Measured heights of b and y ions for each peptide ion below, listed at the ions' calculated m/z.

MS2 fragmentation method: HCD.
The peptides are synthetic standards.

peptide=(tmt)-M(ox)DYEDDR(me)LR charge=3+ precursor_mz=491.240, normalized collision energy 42
[175.119,27] <y1>;
[229.664,36] <y3^2+>;
[287.177,100] <y4^2+>;
[288.203,12] <y2>;
[344.690,15] <y5^2+>;
[377.206,2] <b1>;
[409.212,2] <y6^2+>;
[458.320,3] <y3>;
[490.743,24] <y7^2+>;
[492.233,5] <b2>;
[548.257,8] <y8^2+>;
[573.347,1] <y4>;
[655.296,1] <b3>

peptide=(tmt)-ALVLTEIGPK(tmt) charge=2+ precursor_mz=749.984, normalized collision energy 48
[301.207,100] <b1>;
[376.276,18] <y1>;
[414.291,96] <b2>;
[473.328,30] <y2>;
[513.360,58] <b3>;
[530.350,34] <y3>;
[626.444,24] <b4>;
[643.434,10] <y4>;
[727.492,11] <b5>;
[772.477,2] <y5>;
[856.534,9] <b6>;
[873.524,4] <y6>;
[969.618,1] <b7>;
[986.608,2] <y7>

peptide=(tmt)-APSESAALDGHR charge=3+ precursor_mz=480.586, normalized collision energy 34
[156.593,1] <y2^2+>;
[175.119,25] <y1>;
[185.103,4] <y3^2+>;
[242.617,6] <y4^2+>;
[299.159,23] <y5^2+>;
[301.207,35] <b1>;
[312.178,6] <y2>;
[334.677,19] <y6^2+>;
[369.199,100] <y3>;
[370.196,24] <y7^2+>;
[398.260,4] <b2>;
[413.712,6] <y8^2+>;
[484.226,95] <y4>;
[485.292,32] <b3>;
[597.310,68] <y5>;
[614.335,58] <b4>;
[633.320,1] <b11^2+>;
[668.347,60] <y6>;
[701.367,40] <b5>;
[739.385,16] <y7>;
[772.404,27] <b6>;
[826.417,12] <y8>;
[843.441,22] <b7>

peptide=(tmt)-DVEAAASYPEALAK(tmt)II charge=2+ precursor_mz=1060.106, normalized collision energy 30
[345.197,86] <b1>;
[444.266,25] <b2>;
[573.308,48] <b3>;
[602.444,14] <y3>;
[644.345,44] <b4>;
[673.481,26] <y4>;
[715.382,63] <b5>;
[786.419,67] <b6>;
[857.602,22] <y6>;
[873.452,47] <b7>;
[938.017,90] <b14^2+>;
[994.559,81] <b15^2+>;
[1036.515,46] <b8>;
[1083.698,100] <y8>;
[1246.761,20] <y9>;
[1333.793,35] <y10>;
[1475.867,18] <y12>;
[1546.904,13] <y13>

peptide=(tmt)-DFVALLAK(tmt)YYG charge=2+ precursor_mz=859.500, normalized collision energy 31
[345.197,55] <b1>;
[492.266,47] <b2>;
[591.334,66] <b3>;
[658.921,100] <b8^2+>;
[662.371,64] <b4>;
[740.452,75] <b9^2+>;
[759.424,38] <y4>;
[775.455,52] <b5>;
[821.984,72] <b10^2+>;
[830.461,48] <y5>;
[888.539,42] <b6>;
[943.545,33] <y6>;
[959.576,23] <b7>;
[1056.629,24] <y7>;
[1127.666,45] <y8>;
[1226.735,21] <y9>;
[1373.803,16] <y10>

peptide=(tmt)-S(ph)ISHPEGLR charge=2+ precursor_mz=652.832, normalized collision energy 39
[175.119,99] <y1>;
[288.203,6] <y2>;
[345.224,100] <y3>;
[354.693,3] <y6^2+>;
[367.675,4] <b4^2+>;
[398.209,5] <y7^2+>;
[474.267,6] <y4>;
[480.723,5] <b6^2+>;
[509.234,5] <b7^2+>;
[571.320,91] <y5>;
[708.379,21] <y6>;
[734.344,6] <b4>;
[795.411,26] <y7>;
[908.495,20] <y8>

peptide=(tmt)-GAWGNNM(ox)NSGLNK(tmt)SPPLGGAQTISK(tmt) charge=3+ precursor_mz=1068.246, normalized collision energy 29
[287.192,10] <b1>;
[358.229,20] <b2>;
[376.276,25] <y1>;
[463.308,40] <y2>;
[544.308,20] <b3>;
[576.392,15] <y3>;
[601.330,10] <b4>;
[649.388,60] <y11^2+>;
[677.440,15] <y4>;
[715.372,10] <b5>;
[805.498,15] <y5>;
[829.415,10] <b6>;
[871.532,10] <y13^2+>;
[876.535,5] <y6>;
[909.970,15] <b13^2+>;
[928.554,10] <y14^2+>;
[933.557,15] <y7>;
[953.486,45] <b14^2+>;
[990.578,30] <y8>;
[1013.607,10] <y16^2+>;
[1103.662,10] <y9>;
[1107.081,5] <b17^2+>;
[1114.144,5] <y18^2+>;
[1200.715,30] <y10>;
[1297.768,100] <y11>;
[1384.800,20] <y12>;
[1905.964,5] <b14>

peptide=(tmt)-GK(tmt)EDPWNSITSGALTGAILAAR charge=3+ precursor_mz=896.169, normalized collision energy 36
[175.119,5] <y1>;
[317.193,1] <y3>;
[387.250,3] <b3^2+>;
[430.277,2] <y4>;
[444.763,100] <b4^2+>;
[493.290,2] <b5^2+>;
[543.361,2] <y5>;
[586.329,6] <b6^2+>;
[614.398,1] <y6>;
[643.351,23] <b7^2+>;
[671.420,8] <y7>;
[686.867,28] <b8^2+>;
[743.409,10] <b9^2+>;
[772.468,13] <y8>;
[773.492,4] <b3>;
[793.933,7] <b10^2+>;
[837.449,3] <b11^2+>;
[865.959,5] <b12^2+>;
[885.552,9] <y9>;
[888.519,20] <b4>;
[901.478,9] <b13^2+>;
[956.589,5] <y10>;
[958.020,3] <b14^2+>;
[1013.610,14] <y11>;
[1072.573,2] <b17^2+>;
[1100.642,21] <y12>;
[1171.651,2] <b6>;
[1201.690,35] <y13>;
[1256.694,3] <b21^2+>;
[1285.694,2] <b7>;
[1314.774,5] <y14>;
[1372.726,1] <b8>;
[1401.806,6] <y15>;
[1515.849,6] <y16>;
[1798.981,14] <y18>

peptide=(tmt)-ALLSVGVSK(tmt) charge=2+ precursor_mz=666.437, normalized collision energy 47
[301.207,100] <b1>;
[376.276,17] <y1>;
[414.291,56] <b2>;
[463.308,20] <y2>;
[527.375,23] <b3>;
[562.376,4] <y3>;
[614.407,20] <b4>;
[619.398,13] <y4>;
[713.476,3] <b5>;
[718.466,5] <y5>;
[770.497,9] <b6>;
[805.498,6] <y6>;
[869.566,1] <b7>;
[918.582,2] <y7>;
[1031.666,1] <y8>

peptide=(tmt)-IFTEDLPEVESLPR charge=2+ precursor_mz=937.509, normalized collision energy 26
[175.119,4] <y1>;
[272.172,14] <y2>;
[343.254,67] <b1>;
[385.256,4] <y3>;
[472.288,33] <y4>;
[490.323,26] <b2>;
[591.370,12] <b3>;
[601.330,5] <y5>;
[700.399,21] <y6>;
[720.413,17] <b4>;
[829.441,2] <y7>;
[835.440,100] <b5>;
[926.494,36] <y8>;
[948.524,43] <b6>;
[1039.578,75] <y9>;
[1154.605,12] <y10>;
[1174.619,14] <b8>;
[1273.688,4] <b9>;
[1283.648,8] <y11>;
[1384.695,16] <y12>;
[1402.730,11] <b10>;
[1531.764,30] <y13>;
[1602.846,4] <b12>